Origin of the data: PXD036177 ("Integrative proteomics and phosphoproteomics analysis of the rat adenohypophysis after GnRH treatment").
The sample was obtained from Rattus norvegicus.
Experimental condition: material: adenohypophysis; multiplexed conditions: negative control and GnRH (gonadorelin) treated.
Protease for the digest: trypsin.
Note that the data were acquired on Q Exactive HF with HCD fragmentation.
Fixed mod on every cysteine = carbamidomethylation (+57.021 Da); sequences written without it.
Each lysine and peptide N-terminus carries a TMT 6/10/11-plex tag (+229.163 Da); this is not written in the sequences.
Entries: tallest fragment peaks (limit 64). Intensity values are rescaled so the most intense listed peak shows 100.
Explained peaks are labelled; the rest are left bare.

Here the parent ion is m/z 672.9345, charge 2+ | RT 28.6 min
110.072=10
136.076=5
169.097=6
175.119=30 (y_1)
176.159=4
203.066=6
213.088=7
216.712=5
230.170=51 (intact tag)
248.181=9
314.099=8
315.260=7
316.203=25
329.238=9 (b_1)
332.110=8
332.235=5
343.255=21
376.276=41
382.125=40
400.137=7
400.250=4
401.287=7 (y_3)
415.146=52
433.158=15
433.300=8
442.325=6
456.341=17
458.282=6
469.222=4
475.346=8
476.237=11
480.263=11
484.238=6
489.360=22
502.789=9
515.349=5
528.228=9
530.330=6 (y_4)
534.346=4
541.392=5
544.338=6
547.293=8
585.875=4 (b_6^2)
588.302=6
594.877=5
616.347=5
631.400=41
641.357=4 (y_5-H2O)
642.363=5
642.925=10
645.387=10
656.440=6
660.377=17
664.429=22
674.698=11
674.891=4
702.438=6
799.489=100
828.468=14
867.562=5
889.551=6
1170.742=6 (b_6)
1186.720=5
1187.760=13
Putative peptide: VKEELLR
ID confidence: leaning
Observed mass: 1343.854 Da